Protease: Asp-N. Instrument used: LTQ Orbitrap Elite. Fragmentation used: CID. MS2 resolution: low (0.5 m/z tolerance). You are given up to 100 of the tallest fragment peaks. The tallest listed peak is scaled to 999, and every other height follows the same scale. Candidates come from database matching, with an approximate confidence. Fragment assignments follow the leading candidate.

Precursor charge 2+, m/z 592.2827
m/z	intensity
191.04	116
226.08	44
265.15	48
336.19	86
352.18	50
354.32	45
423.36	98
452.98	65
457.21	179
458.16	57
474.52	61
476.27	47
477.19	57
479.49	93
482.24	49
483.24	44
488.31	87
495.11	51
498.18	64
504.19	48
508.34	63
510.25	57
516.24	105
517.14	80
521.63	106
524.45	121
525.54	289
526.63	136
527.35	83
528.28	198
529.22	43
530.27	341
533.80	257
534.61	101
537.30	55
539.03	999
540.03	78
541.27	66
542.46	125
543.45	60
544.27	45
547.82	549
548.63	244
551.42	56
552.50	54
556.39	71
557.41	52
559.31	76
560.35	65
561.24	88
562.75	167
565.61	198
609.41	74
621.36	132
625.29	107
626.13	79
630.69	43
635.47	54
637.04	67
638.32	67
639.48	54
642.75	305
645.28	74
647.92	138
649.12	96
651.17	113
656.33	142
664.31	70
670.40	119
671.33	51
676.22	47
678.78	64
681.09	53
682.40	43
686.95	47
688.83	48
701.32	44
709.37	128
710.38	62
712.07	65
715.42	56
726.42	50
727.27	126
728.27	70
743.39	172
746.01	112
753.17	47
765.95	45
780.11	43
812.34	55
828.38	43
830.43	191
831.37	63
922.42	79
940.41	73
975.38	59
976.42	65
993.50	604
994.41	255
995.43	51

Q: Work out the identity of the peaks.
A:
191.04: y2 +TA
354.32: y3 +Y
656.33: y6 +NTS
727.27: y7 +A
940.41: y10 +GGV
457.21: b5
528.28: b6 +A
743.39: b8 +NT
830.43: b9 +S
993.50: b10 +Y
547.82: b11^2 +T
336.19: y3-H2O
638.32: y6-H2O
709.37: y7-H2O
922.42: y10-H2O
226.08: b2-H2O
510.25: b6-H2O
625.29: b7-NH3
726.42: b8-NH3
812.34: b9-H2O
975.38: b10-H2O
976.42: b10-NH3
715.42: a8
458.16: b5 M+1
529.22: b6 M+1
728.27: y7 M+1
831.37: b9 M+1
994.41: b10 M+1

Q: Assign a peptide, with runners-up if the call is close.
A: DKGGVANTSYTA
Probability: 99%

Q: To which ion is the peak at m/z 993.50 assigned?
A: The ion observed at m/z 993.50 is b10. It represents the first 10 residues (DKGGVANTSY), charge 1+.

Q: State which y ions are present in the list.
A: y2, y3, y6, y7 and y10.

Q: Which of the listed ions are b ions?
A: b5, b6, b8, b9, b10 and b11.